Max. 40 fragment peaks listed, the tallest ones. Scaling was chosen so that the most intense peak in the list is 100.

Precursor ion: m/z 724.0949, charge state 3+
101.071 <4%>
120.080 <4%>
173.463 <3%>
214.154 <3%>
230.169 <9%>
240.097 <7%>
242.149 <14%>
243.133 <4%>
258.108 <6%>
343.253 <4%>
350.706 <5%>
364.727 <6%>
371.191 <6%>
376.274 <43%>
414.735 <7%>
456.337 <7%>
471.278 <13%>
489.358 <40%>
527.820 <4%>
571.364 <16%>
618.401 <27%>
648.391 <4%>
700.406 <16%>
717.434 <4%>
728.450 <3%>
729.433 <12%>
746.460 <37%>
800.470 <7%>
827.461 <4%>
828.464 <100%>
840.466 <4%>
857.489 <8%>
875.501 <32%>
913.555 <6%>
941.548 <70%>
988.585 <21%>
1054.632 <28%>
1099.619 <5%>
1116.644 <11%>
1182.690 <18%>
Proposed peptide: [+229.1629]-LLDEQILQLEQELK[+229.1629] (almost certain)
Mods: a TMT 6/10/11-plex tag on the N-terminus and a TMT 6/10/11-plex tag on K14 | Chemical formula: C92[13C]8H170N20[15N]2O30 | Monoisotopic mass: 2169.2662 Da | Bonds covered: 13 of 13 | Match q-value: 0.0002 | Protein's organism: Chaetomium thermophilum | Observed mass: 2169.263 Da | Order not shown by the fragments: none
Peaks accounted for: 101.071 [immonium Q]; 214.154 [internal QI-CO]; 230.169 [cleaved tag]; 240.097 [internal EQ-H2O]; 242.149 [internal QI]; 243.133 [internal LE]; 258.108 [internal EQ]; 343.253 [b_1]; 364.727 [y_4-H2O++]; 371.191 [internal EQI]; 376.274 [y_1]; 456.337 [b_2]; 489.358 [y_2]; 571.364 [b_3]; 618.401 [y_3]; 700.406 [b_4]; 728.450 [y_4-H2O]; 729.433 [y_4-NH3]; 746.460 [y_4]; 800.470 [a_5]; 828.464 [b_5]; 857.489 [y_5-H2O]; 875.501 [y_5]; 913.555 [a_6]; 941.548 [b_6]; 988.585 [y_6]; 1054.632 [b_7]; 1099.619 [y_7-NH3]; 1116.644 [y_7]; 1182.690 [b_8]

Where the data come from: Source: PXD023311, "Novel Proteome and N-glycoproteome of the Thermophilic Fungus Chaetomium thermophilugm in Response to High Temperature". The sample comes from Thermochaetoides thermophila. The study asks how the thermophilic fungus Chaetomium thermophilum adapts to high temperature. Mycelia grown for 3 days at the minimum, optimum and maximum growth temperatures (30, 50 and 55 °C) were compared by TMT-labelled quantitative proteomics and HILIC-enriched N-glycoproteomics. The sample: strain: CGMCC 3.17990; material: mycelium; medium: CCM medium; time: 3 days growth; temperature: 30, 50 and 55 °C mixed in one TMT set; fraction: 14. Enzymatic digestion was performed using trypsin. MS instrument: Q Exactive Plus | fragmentation: HCD.